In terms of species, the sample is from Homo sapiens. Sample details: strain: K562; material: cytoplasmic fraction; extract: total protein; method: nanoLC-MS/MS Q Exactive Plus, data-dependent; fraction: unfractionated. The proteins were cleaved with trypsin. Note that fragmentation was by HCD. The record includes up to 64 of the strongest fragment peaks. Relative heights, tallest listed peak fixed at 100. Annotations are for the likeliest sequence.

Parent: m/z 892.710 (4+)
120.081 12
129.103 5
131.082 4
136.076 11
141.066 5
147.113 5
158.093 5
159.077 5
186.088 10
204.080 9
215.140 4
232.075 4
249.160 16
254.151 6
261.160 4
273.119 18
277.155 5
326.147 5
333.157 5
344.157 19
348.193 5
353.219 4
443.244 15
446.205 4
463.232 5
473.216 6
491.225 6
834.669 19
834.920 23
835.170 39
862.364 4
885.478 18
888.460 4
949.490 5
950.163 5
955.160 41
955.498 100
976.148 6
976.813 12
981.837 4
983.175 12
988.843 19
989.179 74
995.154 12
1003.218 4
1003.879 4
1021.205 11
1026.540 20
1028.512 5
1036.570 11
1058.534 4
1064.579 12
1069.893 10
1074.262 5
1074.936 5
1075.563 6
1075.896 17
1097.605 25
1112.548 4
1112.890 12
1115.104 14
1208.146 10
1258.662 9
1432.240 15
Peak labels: y1 = 147.11, y19^2 = 1064.58, y20^2 = 1115.10, y21^2 = 1208.15, y22^2 = 1258.66, y25^2 = 1432.24, y25^3 = 955.16, y26^3 = 988.84, y27^3 = 1026.54, y28^3 = 1075.56, b2 = 159.08, b3 = 273.12, b4 = 344.16, b5 = 491.23, y1-H2O = 129.10, b2-H2O = 141.07, b4-H2O = 326.15, b5-H2O = 473.22, a2 = 131.08, a5 = 463.23, parent-NH3^4 = 888.46, NAF internal = 333.16, immonium F = 120.08, immonium Y = 136.08, y25^3 isotope = 955.50, y28^3 isotope = 1075.90
Top hit: SANAFLTPSYTWTPLKTEVDESQATKEILAQK, 0.90
Mods: none | Share of listed intensity explained: 47% | Cleavages seen: 11 of 31 | Protein match: Disks large-associated protein 5 (DLGAP5, Q15398) | Precursor neutral mass: 3566.811 Da | Residues the ladder does not order: S1-A2, P8-Y10, P14-Q31